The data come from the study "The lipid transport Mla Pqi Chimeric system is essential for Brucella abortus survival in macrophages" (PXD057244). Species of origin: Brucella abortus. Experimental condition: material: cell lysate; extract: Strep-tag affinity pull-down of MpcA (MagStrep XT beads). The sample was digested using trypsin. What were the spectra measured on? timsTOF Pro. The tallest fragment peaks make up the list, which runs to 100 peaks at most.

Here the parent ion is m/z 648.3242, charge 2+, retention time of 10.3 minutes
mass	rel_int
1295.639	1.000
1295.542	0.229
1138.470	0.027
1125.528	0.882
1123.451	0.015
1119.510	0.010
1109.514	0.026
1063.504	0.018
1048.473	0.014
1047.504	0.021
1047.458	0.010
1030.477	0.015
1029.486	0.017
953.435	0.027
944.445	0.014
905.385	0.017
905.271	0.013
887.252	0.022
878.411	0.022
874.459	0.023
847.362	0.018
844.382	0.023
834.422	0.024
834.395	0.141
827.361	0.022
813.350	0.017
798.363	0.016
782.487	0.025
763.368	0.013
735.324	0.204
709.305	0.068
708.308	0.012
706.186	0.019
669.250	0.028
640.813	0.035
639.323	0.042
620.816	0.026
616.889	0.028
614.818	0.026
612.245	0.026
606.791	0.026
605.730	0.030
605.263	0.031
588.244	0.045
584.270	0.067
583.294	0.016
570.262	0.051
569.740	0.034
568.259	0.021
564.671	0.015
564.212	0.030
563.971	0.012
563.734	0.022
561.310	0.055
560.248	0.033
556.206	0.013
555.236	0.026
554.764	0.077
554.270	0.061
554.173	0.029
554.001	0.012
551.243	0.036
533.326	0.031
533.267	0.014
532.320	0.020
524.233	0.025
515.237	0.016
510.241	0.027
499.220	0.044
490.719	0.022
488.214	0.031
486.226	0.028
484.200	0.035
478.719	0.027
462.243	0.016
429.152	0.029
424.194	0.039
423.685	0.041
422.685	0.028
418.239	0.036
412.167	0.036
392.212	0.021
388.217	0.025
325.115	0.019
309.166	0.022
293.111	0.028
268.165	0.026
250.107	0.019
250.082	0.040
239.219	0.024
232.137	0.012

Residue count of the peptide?
12 residues.

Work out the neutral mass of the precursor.
The neutral mass is 1294.634 Da, from (m/z − 1.00728) × 2.

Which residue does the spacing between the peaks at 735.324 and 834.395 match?
That is a gap of 99.071, so it matches valine (V) (residue mass 99.068).

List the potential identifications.
GLPGHVSDDDRK
Confidence: confident, 99%
Alternative assignments: -

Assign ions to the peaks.
268.165 → b3
418.239 → y3
462.243 → b5
486.226 → y8 2+
488.214 → b10-H2O 2+
533.267 → y4
554.270 → y10-H2O 2+
554.764 → y10-NH3 2+
561.310 → b6
639.323 → precursor-H2O 2+
735.324 → y6
763.368 → b8
834.395 → y7
878.411 → b9
953.435 → y8-H2O
1125.528 → y10

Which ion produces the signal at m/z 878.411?
The annotation at m/z 878.411 is b9, which stands for the first 9 residues (GLPGHVSDD), charge 1+.